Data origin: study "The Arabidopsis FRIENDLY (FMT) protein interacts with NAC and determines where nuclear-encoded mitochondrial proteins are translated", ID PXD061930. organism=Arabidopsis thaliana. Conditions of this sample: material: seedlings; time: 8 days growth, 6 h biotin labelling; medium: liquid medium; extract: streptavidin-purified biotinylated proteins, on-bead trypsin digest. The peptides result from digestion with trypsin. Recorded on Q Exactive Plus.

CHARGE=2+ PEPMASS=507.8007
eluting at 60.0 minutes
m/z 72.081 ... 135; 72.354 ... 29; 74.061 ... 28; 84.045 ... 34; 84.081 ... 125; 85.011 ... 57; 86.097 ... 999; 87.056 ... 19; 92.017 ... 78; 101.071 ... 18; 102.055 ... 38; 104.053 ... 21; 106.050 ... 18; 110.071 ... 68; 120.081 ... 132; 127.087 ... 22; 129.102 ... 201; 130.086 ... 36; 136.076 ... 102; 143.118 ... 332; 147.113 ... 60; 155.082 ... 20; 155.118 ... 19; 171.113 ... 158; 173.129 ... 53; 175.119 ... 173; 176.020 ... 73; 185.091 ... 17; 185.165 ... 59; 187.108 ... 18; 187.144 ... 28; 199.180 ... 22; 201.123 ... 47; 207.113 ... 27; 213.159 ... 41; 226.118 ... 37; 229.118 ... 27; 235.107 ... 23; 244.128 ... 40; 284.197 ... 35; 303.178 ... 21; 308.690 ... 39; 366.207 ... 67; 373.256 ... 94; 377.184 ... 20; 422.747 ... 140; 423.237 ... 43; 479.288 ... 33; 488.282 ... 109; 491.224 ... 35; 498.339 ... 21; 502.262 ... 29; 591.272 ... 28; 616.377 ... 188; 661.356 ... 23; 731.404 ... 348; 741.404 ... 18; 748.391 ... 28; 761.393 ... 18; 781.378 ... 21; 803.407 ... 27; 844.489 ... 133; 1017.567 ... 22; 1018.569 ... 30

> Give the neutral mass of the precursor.
First m/z − 1.00728, then × 2: 1013.587 Da.

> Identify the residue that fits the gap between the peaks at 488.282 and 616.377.
The separation is 128.095, consistent with lysine (K) at residue mass 128.095.

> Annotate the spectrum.
V immonium 72.081
K-NH3 immonium 84.081
L/I immonium 86.097
a2 143.118
b2 171.113
y1 175.119
internal ID-CO 201.123
internal ID 229.118
internal DK 244.128
b3 284.197
y5++ 308.690
y6++ 366.207
y3 373.256
y7++ 422.747
y8++ 479.288
y4 488.282
y5 616.377
y6 731.404
y7 844.489

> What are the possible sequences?
GLIDKDVVR
Probability: 99%
Alternative assignments: none found

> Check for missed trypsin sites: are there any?
1, after K5.

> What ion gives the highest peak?
mz=86.097; ion=L/I immonium; description=the immonium ion of leucine or isoleucine

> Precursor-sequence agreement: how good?
Computed m/z 507.8007, giving -0.1 ppm error.